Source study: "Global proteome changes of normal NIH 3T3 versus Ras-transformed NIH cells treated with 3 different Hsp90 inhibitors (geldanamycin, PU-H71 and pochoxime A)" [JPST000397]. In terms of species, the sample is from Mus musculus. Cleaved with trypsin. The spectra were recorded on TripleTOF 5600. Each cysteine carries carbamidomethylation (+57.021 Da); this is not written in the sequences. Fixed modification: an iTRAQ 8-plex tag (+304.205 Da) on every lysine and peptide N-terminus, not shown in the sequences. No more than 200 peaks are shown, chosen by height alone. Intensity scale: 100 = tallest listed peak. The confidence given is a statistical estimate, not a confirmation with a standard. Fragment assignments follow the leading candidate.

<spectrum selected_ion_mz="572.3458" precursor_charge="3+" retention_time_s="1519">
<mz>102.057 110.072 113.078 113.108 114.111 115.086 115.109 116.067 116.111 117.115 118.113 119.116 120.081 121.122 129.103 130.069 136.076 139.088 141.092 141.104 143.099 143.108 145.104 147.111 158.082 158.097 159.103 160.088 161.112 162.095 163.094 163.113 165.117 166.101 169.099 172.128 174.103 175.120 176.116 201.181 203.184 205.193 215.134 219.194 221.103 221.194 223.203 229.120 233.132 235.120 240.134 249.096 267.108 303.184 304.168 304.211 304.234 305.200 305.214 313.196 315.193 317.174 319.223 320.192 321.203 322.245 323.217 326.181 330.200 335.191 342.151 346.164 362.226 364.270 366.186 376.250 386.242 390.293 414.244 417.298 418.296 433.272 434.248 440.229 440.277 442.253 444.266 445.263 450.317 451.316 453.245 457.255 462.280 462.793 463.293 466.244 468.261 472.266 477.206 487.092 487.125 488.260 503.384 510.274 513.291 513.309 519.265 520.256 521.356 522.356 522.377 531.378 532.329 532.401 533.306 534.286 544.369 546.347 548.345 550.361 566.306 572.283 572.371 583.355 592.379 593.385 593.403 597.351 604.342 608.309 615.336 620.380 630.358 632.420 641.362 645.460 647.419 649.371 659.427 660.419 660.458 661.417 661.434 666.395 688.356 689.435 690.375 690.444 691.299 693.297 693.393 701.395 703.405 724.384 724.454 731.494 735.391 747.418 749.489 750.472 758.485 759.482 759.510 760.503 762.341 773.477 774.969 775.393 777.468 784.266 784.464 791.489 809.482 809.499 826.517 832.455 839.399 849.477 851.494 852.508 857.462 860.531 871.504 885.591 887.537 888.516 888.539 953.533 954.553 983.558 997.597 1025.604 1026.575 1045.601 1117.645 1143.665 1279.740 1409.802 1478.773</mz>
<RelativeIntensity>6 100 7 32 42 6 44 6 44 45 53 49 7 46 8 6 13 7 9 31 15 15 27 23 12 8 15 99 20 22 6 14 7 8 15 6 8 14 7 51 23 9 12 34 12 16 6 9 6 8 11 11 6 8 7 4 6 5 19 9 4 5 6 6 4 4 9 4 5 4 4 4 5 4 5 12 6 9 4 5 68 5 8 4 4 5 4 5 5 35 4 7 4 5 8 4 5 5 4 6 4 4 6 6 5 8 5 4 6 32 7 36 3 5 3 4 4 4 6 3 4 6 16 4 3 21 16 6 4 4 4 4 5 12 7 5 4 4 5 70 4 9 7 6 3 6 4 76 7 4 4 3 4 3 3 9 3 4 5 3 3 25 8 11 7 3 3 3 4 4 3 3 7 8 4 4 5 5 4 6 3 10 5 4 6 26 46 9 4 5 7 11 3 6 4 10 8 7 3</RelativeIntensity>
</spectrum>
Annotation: y1 +K = 451.316, y2 +A = 522.356, y3 +A = 593.385, y4 +P = 690.444, y9++ = 649.371, b1 +L = 418.296, b2 +L = 531.378, b3 +E = 660.419, b4 +V = 759.482, b5 +E = 888.539, b6 +H = 1025.604, b6++ = 513.309, b8++ +PA = 597.351, y9-H2O = 1279.740, a1 = 390.293, a2 = 503.384, a3 = 632.420, a4 = 731.494, a6 = 997.597, internal PAA = 240.134, immonium H = 110.072, intact tag = 305.214, reporter ion = 113.108, reporter ion = 114.111, reporter ion = 115.109, reporter ion = 116.111, reporter ion = 117.115, reporter ion = 118.113, reporter ion = 119.116, reporter ion = 121.122, b3 iso1 = 661.417
Proposed sequence: LLEVEHPAAK [0.99]
Modified residues: only the fixed ones; Error: -4.8 ppm; Bonds covered: 9 of 9; Source protein: T-complex protein 1 subunit alpha (Tcp1, P11983); Location: 64-73